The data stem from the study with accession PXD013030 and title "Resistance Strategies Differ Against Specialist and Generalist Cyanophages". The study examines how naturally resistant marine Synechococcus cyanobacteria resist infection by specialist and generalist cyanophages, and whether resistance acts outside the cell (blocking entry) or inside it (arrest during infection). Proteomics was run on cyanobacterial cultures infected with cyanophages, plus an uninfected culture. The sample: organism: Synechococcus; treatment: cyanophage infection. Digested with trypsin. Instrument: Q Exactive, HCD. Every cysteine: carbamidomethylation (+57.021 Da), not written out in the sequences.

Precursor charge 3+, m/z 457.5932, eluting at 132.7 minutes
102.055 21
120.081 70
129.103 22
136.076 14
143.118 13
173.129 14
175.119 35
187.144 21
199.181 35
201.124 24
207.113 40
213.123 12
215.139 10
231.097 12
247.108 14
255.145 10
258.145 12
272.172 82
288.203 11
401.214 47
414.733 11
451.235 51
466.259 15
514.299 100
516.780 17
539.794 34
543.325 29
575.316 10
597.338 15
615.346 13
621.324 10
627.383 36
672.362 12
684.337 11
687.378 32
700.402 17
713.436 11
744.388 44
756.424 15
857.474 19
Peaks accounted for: [(175.119, "y1"), (272.172, "y2"), (627.383, "y5"), (756.424, "y6"), (401.214, "b5"), (514.299, "b6"), (615.346, "b7"), (744.388, "b8"), (857.474, "b9"), (255.145, "b3-H2O"), (597.338, "b7-H2O"), (187.144, "IT-CO internal"), (215.139, "IT internal"), (231.097, "TE internal"), (102.055, "imm E")]
Shortlist:
* KGSAGITELLEPR (very high)
PTMs: none
Elemental formula: C59H103N17O20
Monoisotopic mass: 1369.7565 Da
Order not fixed by the main ion series: K1-G5, L10-E11